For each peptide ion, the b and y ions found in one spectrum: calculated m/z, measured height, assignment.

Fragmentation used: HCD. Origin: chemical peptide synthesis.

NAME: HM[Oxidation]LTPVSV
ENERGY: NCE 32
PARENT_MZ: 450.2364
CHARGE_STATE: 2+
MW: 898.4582
ProductMz,int,assignment
782.387,0.05,b7
695.354,0.29,b6
596.286,0.04,b5
499.233,0.89,b4
401.239,0.04,y4
398.186,0.14,b3
391.697,0.03,b7++
285.102,0.35,b2
250.120,0.14,b4++
205.118,1.00,y2
118.086,0.55,y1

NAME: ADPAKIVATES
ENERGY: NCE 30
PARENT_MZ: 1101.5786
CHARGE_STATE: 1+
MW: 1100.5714
ProductMz,int,assignment
996.536,0.15,b10
915.515,0.45,y9
867.493,0.09,b9
766.446,0.33,b8
747.425,0.14,y7
695.409,0.62,b7
596.340,1.00,b6
483.256,0.26,b5
355.161,0.44,b4
284.124,0.28,b3

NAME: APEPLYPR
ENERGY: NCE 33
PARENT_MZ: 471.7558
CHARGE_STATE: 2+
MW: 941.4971
ProductMz,int,assignment
871.467,0.03,y7
774.414,0.20,y6
645.372,1.00,y5
548.319,0.08,y4
436.237,0.11,y7++
435.235,0.10,y3
323.190,0.26,y5++
298.140,0.09,b3
272.172,0.14,y2
175.119,0.02,y1
169.097,0.23,b2

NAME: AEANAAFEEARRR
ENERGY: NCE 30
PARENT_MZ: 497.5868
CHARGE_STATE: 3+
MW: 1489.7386
ProductMz,int,assignment
710.358,0.09,y12++
645.837,1.00,y11++
610.318,0.37,y10++
553.297,0.25,y9++
517.778,0.26,y8++
482.260,0.12,y7++
457.204,0.02,b5
408.725,0.02,y6++
386.167,0.02,b4
344.204,0.02,y5++
279.683,0.02,y4++
272.124,0.05,b3
201.087,0.35,b2
175.119,0.10,y1

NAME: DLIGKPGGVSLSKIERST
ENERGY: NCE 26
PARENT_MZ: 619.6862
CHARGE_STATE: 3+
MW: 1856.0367
ProductMz,int,assignment
924.515,0.02,b10
820.452,0.08,y7
814.970,0.30,y16++
758.428,0.76,y15++
733.420,0.06,y6
729.917,0.08,y14++
683.409,0.02,b14++
665.870,1.00,y13++
617.344,0.02,y12++
605.325,0.18,y5
527.319,0.04,b5
510.788,0.06,y9++
492.241,0.06,y4
467.272,0.02,y8++
410.730,0.06,y7++
399.224,0.04,b4
367.214,0.04,y6++
363.199,0.02,y3
342.202,0.12,b3
229.118,0.28,b2

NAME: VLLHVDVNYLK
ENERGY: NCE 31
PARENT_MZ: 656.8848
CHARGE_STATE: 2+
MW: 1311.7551
ProductMz,int,assignment
1213.694,0.03,y10
1166.657,0.08,b10
1100.610,0.21,y9
1053.573,0.29,b9
987.526,0.45,y8
890.509,0.38,b8
850.467,0.65,y7
776.466,0.13,b7
751.398,0.43,y6
677.398,0.13,b6
636.372,0.17,y5
607.351,0.19,y10++
562.371,0.16,b5
550.809,0.49,y9++
537.303,0.09,y4
494.267,1.00,y8++
463.303,0.24,b4
445.758,0.04,b8++
423.260,0.11,y3
326.244,0.03,b3
260.197,0.22,y2
213.160,0.61,b2
147.113,0.76,y1

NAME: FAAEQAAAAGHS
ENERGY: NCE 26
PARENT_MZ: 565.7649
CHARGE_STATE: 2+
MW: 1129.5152
ProductMz,int,assignment
983.454,0.10,y11
912.417,0.60,y10
841.380,0.31,y9
831.400,0.03,b9
760.362,0.04,b8
712.337,0.43,y8
689.325,0.06,b7
618.288,0.13,b6
584.279,0.70,y7
547.251,0.16,b5
513.242,0.63,y6
492.231,0.08,y11++
456.712,0.22,y10++
442.204,0.37,y5
421.194,0.06,y9++
419.193,0.28,b4
371.167,0.28,y4
356.672,0.12,y8++
300.130,0.20,y3
290.150,0.44,b3
243.109,0.09,y2
219.113,1.00,b2

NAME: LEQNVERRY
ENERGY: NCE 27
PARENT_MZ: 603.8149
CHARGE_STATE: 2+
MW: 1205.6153
ProductMz,int,assignment
869.448,0.04,b7
836.437,0.02,y6
713.346,0.17,b6
584.304,0.08,b5
547.273,0.05,y8++
513.278,0.32,b8++
494.283,0.58,y3
485.235,0.04,b4
482.752,1.00,y7++
418.722,0.03,y6++
371.193,0.06,b3
338.182,0.07,y2
243.134,0.11,b2
182.081,0.02,y1

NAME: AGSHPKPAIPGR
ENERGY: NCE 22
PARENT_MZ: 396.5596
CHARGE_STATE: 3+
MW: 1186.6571
ProductMz,int,assignment
859.478,0.08,b9
835.515,0.03,y8
746.394,0.09,b8
675.357,0.01,b7
610.367,0.17,y6
578.305,0.11,b6
558.817,0.20,y11++
530.307,0.09,y10++
513.314,0.06,y5
486.791,0.05,y9++
442.277,0.08,y4
430.243,0.46,b9++
418.261,0.13,y8++
373.701,0.11,b8++
353.157,0.16,b4
338.182,0.04,b7++
329.193,1.00,y3
305.687,0.25,y6++
289.656,0.02,b6++
232.140,0.02,y2
221.642,0.01,y4++
175.119,0.04,y1
165.100,0.21,y3++
129.066,0.03,b2